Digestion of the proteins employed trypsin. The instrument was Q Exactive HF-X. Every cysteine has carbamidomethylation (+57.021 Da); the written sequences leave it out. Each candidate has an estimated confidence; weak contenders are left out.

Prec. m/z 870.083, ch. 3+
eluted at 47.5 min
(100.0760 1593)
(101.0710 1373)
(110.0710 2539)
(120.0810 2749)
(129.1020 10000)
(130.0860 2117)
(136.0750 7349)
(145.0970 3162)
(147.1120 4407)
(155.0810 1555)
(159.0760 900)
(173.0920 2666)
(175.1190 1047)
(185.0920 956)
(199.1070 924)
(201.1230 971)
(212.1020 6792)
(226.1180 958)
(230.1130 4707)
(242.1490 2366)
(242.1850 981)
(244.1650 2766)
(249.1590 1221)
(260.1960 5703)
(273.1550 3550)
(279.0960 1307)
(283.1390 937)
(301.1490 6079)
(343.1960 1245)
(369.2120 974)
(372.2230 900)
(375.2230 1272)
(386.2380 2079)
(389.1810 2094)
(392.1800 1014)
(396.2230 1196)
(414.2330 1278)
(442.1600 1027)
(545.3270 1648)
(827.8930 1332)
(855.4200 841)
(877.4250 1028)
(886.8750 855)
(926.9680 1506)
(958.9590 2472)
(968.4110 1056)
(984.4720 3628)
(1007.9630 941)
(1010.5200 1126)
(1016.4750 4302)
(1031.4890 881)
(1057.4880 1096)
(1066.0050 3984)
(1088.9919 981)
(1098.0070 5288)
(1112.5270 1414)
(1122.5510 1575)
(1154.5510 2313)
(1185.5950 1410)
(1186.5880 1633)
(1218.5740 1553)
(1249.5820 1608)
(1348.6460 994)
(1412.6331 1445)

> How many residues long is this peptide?
The peptide has 22 residues.

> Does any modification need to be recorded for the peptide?
Yes. On the peptide: oxidation on M17.

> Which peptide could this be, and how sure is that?
* ATGALYDYVNKYHQEYM[Oxidation]GLDLK | 0.99

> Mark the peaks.
- 101.0710: Q immonium
- 110.0710: H immonium
- 129.1020: y1-H2O
- 130.0860: y1-NH3
- 136.0750: Y immonium
- 145.0970: a2
- 147.1120: y1
- 155.0810: b2-H2O
- 159.0760: internal TG
- 173.0920: b2
- 212.1020: b3-H2O
- 230.1130: b3
- 242.1490: internal GAL
- 242.1850: y2-H2O
- 260.1960: y2
- 273.1550: a4
- 279.0960: internal YD
- 283.1390: b4-H2O
- 301.1490: b4
- 343.1960: internal TGAL
- 375.2230: y3
- 386.2380: a5
- 392.1800: internal LYD
- 396.2230: b5-H2O
- 414.2330: b5
- 442.1600: internal YDY
- 545.3270: y5
- 827.8930: y13(2+)
- 855.4200: y7
- 984.4720: y8
- 1007.9630: y16-NH3(2+)
- 1016.4750: y16(2+)
- 1066.0050: y17-CH4SO(2+)
- 1088.9919: y17-H2O(2+)
- 1098.0070: y17(2+)
- 1112.5270: y9
- 1122.5510: y18-CH4SO(2+)
- 1154.5510: y18(2+)
- 1218.5740: y20(2+)
- 1249.5820: y10
- 1348.6460: y11-CH4SO
- 1412.6331: y11